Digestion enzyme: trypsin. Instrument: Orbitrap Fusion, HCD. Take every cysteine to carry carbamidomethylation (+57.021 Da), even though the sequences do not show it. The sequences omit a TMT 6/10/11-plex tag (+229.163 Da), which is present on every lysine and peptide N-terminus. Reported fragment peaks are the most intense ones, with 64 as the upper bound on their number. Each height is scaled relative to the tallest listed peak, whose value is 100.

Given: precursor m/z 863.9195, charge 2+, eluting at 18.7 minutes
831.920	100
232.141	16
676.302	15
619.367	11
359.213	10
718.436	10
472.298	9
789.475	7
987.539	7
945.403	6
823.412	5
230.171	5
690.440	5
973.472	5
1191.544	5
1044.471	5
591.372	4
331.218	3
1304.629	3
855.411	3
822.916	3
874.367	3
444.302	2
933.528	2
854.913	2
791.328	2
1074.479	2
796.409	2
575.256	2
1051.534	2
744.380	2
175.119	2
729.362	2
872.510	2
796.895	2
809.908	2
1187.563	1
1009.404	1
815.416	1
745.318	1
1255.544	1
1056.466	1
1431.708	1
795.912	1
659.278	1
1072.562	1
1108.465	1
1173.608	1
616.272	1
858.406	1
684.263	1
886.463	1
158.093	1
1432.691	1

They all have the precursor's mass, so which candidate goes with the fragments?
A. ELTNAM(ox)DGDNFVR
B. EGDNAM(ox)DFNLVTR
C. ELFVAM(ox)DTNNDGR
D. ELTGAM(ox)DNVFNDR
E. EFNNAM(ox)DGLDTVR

ELFVAM(ox)DTNNDGR, labeled C. Ion matches (b and y): 4 for A, 2 for B, 14 for C, 4 for D and 2 for E.

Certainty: confident, 99%
Marked peaks:
- precursor-CH4SO^2+, 831.920
- y2, 232.141
- y6, 676.302
- b3, 619.367
- b1, 359.213
- b4, 718.436
- b2, 472.298
- b5, 789.475
- b7-CH4SO, 987.539
- y9-CH4SO, 945.403
- tag ion, 230.171
- a4, 690.440
- y11-CH4SO, 1191.544
- y10-CH4SO, 1044.471
- a3, 591.372
- a1, 331.218
- y12-CH4SO, 1304.629
- precursor-NH3^2+, 855.411
- y8-CH4SO, 874.367
- a2, 444.302
- precursor-H2O^2+, 854.913
- y7, 791.328
- y5, 575.256
- b7, 1051.534
- y1, 175.119
- b6-CH4SO, 872.510
- y9, 1009.404
- y11, 1255.544
- y6-NH3, 659.278
- y10, 1108.465
- y1-NH3, 158.093